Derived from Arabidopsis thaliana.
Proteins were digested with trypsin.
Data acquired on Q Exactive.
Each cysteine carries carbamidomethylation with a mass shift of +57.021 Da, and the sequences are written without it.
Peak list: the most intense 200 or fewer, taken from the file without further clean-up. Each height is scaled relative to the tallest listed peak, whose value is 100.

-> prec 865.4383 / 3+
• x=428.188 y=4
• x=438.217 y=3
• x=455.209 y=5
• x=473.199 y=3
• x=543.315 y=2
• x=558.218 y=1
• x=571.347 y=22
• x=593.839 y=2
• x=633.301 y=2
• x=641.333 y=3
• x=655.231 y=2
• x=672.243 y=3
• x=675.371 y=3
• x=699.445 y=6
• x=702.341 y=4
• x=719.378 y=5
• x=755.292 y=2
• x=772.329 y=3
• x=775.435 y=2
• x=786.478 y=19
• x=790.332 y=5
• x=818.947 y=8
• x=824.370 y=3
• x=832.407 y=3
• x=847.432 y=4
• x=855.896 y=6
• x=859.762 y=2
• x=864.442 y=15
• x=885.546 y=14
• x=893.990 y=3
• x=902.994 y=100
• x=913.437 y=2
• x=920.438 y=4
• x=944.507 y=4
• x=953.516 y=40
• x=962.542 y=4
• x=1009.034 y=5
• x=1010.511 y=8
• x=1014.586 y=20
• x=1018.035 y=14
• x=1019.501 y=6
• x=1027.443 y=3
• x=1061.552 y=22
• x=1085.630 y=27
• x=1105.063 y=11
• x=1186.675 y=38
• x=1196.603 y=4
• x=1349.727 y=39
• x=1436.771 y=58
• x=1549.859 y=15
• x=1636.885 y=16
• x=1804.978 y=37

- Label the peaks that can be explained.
  571.347 (y5); 699.445 (y6 +K); 786.478 (y7 +S); 885.546 (y8 +V); 1014.586 (y9 +E); 1085.630 (y10 +A); 543.315 (y10^2); 1186.675 (y11 +T); 593.839 (y11^2); 1349.727 (y12 +Y); 675.371 (y12^2); 1436.771 (y13 +S); 1549.859 (y14 +L); 775.435 (y14^2); 1636.885 (y15 +S); 818.947 (y15^2); 1804.978 (y17 +PA); 902.994 (y17^2); 953.516 (y18^2 +T); 1018.035 (y19^2 +E); 1061.552 (y20^2 +S); 1105.063 (y21^2 +S); 832.407 (y24^3 +DGN); 473.199 (b5); 790.332 (b8 +SET); 893.990 (y17-18^2); 944.507 (y18-18^2); 1009.034 (y19-18^2); 672.243 (b7-17); 1027.443 (b11-18); 859.762 (p-17^3)

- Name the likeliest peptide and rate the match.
  - VDGNSSETPASLSYTAEVSKPVVEK	0.99